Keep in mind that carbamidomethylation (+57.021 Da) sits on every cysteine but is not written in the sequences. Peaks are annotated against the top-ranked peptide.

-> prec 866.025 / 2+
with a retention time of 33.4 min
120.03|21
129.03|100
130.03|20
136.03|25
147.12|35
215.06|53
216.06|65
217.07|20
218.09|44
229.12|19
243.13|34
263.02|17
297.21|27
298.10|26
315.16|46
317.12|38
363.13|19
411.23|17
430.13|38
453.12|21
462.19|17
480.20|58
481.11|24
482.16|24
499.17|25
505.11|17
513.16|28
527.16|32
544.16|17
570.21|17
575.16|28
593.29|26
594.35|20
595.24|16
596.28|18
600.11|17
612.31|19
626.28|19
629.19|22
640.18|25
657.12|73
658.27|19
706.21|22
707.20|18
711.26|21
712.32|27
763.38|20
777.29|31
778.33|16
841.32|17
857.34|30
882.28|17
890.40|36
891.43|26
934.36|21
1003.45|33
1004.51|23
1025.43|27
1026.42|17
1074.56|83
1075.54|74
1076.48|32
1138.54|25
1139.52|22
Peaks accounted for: y1-H2O = 129.03, y10 = 1074.56, b6 = 657.12, b2 = 216.06, y4 = 480.20, b3 = 315.16, y2 = 218.09, b4 = 430.13, y3 = 317.12, y8 = 890.40, y1 = 147.12, y9 = 1003.45, b5-NH3 = 527.16, y7 = 777.29, parent-H2O++ = 857.34, b10 = 1025.43, b3-H2O = 297.21, y8 isotope = 891.43, y5 = 593.29, b11 = 1138.54, imm Y = 136.03, b6-NH3 = 640.18, y4 isotope = 481.11, y9 isotope = 1004.51, y6 = 706.21, a6 = 629.19, b11 isotope = 1139.52, b7-NH3 = 711.26, b6 isotope = 658.27, b5 = 544.16, b8 = 841.32, b10 isotope = 1026.42, y4-H2O = 462.19, y7 isotope = 778.33
Assignment: SKVDNIALLALIYVAK
Conf.: 99%
PTMs: none
Calculated monoisotopic mass: 1730.0342 Da
Backbone bonds with an ion: 14 of 15
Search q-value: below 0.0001
Protein match: Integrator complex subunit 1 (IntS1, Q9W1C5)
Location: 131-146
Species: Drosophila melanogaster

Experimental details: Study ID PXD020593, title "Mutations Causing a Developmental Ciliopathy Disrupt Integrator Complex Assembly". Organisms in this study: Drosophila melanogaster and Homo sapiens. Recorded for this sample: strain: S2. Peptides were generated by digestion with trypsin. Acquired on Orbitrap Fusion. Fragment m/z values are accurate only to about 0.5.